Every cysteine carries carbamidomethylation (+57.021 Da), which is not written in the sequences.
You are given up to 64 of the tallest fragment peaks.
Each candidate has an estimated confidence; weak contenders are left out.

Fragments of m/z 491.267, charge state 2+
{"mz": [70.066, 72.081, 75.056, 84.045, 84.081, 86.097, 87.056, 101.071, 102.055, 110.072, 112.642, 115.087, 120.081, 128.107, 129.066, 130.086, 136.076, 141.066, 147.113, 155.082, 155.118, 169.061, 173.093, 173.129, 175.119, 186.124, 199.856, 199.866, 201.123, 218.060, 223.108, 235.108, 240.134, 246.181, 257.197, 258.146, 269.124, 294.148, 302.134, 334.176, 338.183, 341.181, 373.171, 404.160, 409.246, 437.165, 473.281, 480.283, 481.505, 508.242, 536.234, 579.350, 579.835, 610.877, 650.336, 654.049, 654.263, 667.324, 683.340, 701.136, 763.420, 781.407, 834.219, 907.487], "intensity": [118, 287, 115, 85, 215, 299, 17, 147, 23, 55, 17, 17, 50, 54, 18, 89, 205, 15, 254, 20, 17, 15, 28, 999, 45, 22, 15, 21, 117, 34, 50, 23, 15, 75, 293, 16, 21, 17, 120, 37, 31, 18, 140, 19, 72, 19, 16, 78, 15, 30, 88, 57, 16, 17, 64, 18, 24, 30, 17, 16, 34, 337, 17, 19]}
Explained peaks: 147.113 y1+ | 246.181 y2+ | 409.246 y3+ | 480.283 y4+ | 579.350 y5+ | 781.407 y7+ | 201.123 b2+ | 130.086 y1-NH3+ | 173.129 a2+ | 235.108 internal-AY | 302.134 internal-VSD | 334.176 internal-VAY | 373.171 internal-SDVA | 72.081 V immonium | 84.081 K-NH3 immonium | 136.076 Y immonium
Candidate sequences:
* TVSDVAYVK (prob. 99%)
Mods: none
Chemical formula: C44H72N10O15
Calculated mass: 980.5179 Da
Matched intensity: 59%
Bond coverage: 6 of 8
Residues whose order the peaks leave open: T1-V2, S3-D4

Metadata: Organism of origin: Schistosoma mansoni. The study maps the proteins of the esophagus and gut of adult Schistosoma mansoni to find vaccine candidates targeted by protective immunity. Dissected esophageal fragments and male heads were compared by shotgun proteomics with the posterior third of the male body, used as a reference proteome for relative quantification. Proteins were subjected to digestion with trypsin.